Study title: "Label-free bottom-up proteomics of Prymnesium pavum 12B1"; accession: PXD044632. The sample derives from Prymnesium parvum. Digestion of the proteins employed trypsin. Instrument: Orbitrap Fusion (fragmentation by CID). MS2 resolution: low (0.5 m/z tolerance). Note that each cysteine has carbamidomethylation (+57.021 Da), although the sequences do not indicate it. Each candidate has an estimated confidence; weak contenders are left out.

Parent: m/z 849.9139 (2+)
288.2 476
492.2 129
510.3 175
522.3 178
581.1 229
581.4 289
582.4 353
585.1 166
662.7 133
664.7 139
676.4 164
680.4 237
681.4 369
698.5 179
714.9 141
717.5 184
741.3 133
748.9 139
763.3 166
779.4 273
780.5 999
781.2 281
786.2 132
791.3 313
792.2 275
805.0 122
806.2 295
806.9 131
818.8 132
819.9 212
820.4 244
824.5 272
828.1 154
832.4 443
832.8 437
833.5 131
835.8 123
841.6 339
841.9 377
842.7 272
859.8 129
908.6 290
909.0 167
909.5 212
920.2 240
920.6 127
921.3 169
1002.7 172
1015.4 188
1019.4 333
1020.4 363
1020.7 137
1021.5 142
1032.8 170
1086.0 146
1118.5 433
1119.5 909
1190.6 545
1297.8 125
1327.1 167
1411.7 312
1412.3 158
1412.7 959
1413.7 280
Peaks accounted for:
288.2: y2
492.2: b5-H2O
510.3: b5
680.4: b7
779.4: b8
791.3: y7
841.9: precursor-NH3^2+
908.6: b9
1019.4: y9
1118.5: y10
1411.7: b14
Candidate sequences:
  SALTHAVVEGSEDDIR: secure, 99%
Modifications: none | Chemical formula: C70H115N21O28 | Error: -5.2 ppm | Explained intensity: 20% | Backbone bonds with an ion: 6 of 15 | Source protein: Tim44-like domain-containing protein (AB1Y20_004912, A0AB34IYE8) | Protein positions: 315-330 | Protein's organism: Prymnesium parvum | Observed mass: 1697.813 Da